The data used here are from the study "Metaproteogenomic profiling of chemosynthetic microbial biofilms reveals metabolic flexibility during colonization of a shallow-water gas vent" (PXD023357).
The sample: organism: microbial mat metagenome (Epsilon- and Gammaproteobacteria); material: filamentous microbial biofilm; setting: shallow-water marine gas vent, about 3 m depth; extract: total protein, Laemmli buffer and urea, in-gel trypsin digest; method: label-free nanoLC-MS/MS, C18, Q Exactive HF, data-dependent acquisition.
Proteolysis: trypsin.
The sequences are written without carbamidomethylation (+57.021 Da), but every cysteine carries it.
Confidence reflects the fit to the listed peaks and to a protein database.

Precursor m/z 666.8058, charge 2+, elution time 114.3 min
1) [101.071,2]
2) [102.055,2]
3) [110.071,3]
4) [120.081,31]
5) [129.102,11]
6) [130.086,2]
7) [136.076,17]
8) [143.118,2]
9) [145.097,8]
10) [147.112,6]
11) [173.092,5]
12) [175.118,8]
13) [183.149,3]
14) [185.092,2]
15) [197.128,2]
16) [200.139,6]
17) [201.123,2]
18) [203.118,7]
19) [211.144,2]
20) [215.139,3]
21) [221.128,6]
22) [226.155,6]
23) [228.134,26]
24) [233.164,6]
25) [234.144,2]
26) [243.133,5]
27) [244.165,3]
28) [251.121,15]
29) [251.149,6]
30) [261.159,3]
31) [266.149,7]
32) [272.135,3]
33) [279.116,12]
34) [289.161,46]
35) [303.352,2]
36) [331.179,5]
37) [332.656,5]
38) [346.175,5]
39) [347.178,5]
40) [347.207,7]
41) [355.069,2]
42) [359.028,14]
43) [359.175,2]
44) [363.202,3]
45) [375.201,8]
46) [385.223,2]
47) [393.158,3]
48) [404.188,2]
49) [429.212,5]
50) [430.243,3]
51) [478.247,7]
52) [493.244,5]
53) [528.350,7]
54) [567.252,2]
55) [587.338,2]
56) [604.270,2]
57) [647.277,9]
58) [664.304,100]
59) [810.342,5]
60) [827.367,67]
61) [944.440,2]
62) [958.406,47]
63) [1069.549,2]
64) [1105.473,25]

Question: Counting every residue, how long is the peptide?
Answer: It has 11 residues.

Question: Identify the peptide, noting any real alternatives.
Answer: GGIFMYPYDNR (confidence 99%)

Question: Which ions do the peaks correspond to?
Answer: imm. F = 120.081, imm. Y = 136.076, y1 = 175.118, a3 = 200.139, b3 = 228.134, internal IF-CO = 233.164, internal FM-CO = 251.121, internal IF = 261.159, y2-NH3 = 272.135, internal FM = 279.116, y2 = 289.161, y5²⁺ = 332.656, a4 = 347.207, b4 = 375.201, y3 = 404.188, y4 = 567.252, y5-NH3 = 647.277, y5 = 664.304, y6-NH3 = 810.342, y6 = 827.367, y7 = 958.406, y8 = 1105.473